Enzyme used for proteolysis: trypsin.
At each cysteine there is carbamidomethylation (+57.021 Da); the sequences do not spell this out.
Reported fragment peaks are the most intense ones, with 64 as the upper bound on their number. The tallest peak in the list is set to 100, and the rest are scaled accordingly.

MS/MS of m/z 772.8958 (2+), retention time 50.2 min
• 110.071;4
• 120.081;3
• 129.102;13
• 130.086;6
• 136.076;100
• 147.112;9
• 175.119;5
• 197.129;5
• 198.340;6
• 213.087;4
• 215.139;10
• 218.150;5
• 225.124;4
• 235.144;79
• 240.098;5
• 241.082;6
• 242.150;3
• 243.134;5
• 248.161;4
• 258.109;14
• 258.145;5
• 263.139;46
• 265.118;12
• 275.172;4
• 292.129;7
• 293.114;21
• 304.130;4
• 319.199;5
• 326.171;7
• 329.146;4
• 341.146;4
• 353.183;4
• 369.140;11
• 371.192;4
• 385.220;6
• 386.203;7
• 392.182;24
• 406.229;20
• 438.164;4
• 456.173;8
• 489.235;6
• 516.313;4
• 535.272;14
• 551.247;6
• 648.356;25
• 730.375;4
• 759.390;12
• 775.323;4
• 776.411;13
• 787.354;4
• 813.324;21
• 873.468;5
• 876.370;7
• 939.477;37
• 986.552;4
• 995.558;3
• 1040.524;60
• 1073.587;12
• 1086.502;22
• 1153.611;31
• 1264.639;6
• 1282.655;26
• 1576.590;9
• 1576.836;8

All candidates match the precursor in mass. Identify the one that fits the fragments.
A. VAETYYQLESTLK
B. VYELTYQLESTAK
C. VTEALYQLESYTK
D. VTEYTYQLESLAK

B. The b and y ions that match come to 1 for A, 13 for B, 2 for C and 2 for D.

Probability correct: 0.99
Fragment annotation: {"136.076": "immonium Y", "235.144": "a2", "1040.524": "y9", "263.139": "b2", "939.477": "y8", "1153.611": "y10", "1282.655": "y11", "648.356": "y6", "392.182": "b3", "293.114": "internal-YE", "406.229": "y4", "535.272": "y5", "129.102": "y1-H2O", "776.411": "y7", "759.390": "y7-NH3", "265.118": "internal-TY", "215.139": "internal-LT", "147.112": "y1", "292.129": "internal-YQ", "1264.639": "y11-H2O", "130.086": "y1-NH3", "197.129": "internal-LT-H2O", "218.150": "y2", "243.134": "internal-EL", "319.199": "y3", "353.183": "internal-QLE-H2O", "225.124": "internal-EL-H2O", "371.192": "internal-QLE", "242.150": "internal-QL"}